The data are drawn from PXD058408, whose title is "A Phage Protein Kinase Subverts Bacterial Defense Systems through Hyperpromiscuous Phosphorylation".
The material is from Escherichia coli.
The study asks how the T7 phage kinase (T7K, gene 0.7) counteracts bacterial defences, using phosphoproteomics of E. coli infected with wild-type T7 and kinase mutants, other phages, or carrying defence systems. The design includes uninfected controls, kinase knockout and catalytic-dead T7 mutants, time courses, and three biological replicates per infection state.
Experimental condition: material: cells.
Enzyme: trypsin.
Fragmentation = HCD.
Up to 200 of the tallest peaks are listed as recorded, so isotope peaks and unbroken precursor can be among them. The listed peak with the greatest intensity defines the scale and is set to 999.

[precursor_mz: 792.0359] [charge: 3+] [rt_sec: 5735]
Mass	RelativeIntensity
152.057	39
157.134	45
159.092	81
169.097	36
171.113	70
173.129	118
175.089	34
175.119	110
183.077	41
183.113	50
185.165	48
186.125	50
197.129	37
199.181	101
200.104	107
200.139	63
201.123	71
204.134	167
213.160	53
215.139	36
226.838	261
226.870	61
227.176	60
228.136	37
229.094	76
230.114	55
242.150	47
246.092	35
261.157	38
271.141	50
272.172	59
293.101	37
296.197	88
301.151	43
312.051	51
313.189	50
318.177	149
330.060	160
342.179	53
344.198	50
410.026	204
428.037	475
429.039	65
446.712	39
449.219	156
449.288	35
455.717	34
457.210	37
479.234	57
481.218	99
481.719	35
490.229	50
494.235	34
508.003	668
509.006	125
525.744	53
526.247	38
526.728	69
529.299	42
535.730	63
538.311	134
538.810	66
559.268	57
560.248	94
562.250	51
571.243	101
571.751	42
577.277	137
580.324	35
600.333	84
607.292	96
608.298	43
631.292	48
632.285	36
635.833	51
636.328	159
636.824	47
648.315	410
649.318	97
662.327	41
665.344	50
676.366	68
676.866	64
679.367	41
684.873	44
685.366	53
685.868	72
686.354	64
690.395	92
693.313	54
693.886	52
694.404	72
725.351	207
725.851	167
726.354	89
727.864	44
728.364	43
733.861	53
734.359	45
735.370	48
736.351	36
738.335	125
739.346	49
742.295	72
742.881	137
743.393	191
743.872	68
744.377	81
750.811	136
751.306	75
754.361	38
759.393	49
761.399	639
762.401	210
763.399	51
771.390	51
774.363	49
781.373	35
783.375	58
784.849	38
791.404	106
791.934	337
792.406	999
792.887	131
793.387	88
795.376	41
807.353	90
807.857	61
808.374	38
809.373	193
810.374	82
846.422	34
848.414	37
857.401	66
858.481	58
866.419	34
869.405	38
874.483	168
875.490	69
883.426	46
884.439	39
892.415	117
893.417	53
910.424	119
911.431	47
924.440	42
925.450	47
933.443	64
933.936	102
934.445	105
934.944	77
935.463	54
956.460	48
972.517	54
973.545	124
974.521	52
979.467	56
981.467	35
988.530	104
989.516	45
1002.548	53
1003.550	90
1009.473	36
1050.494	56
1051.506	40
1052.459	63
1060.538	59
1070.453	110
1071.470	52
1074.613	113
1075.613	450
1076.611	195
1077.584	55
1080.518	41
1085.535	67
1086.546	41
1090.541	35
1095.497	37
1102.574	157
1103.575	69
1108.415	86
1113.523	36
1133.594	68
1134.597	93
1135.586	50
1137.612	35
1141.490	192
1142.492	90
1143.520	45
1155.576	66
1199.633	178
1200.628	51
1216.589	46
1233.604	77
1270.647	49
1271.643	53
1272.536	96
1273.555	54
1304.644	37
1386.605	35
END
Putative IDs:
#1 AQAAHQMATC(+57.02)AMNNILAQMNGK	almost certain, 99%
Mods: carbamidomethylation on C10; Mass error: +2.0 ppm; Intensity explained: 32%; Backbone bonds with an ion: 19 of 21; Protein: Type II NADH:quinone oxidoreductase (ndh, P00393); Protein's organism: Escherichia coli; Observed mass: 2373.086 Da
Explained peaks:
b2-NH3: 183.077
y2-H2O: 186.125
b2: 200.104
y2: 204.134
b3: 271.141
y3-NH3: 301.151
internal-LAQ: 313.189
y3: 318.177
b4: 342.179
b9-H2O²⁺: 446.712
y4: 449.219
b9²⁺: 455.717
b5: 479.234
b10-H2O²⁺: 526.728
b10²⁺: 535.730
y5-NH3: 560.248
b11-H2O²⁺: 562.250
b11²⁺: 571.243
y5: 577.277
b6: 607.292
b6 M+1: 608.298
y6-NH3: 631.292
y6: 648.315
y6 M+1: 649.318
b7: 738.335
b14-NH3²⁺: 742.295
y7-NH3: 744.377
b14²⁺: 750.811
b14²⁺ M+1: 751.306
y7: 761.399
y7 M+1: 762.401
y7 M+2: 763.399
y14-H2O²⁺: 774.363
y14²⁺: 783.375
b15²⁺: 807.353
b15²⁺ M+1: 807.857
b8: 809.373
b8 M+1: 810.374
y8: 874.483
y8 M+1: 875.490
b9-H2O: 892.415
b9-H2O M+1: 893.417
b9: 910.424
b9 M+1: 911.431
y9: 988.530
b10: 1070.453
y10-NH3: 1085.535
y10-NH3 M+1: 1086.546
y10: 1102.574
y10 M+1: 1103.575
b11: 1141.490
b11 M+1: 1142.492
y21-NH3²⁺: 1143.520
y11-NH3: 1216.589
y11: 1233.604
b12: 1272.536
y12: 1304.644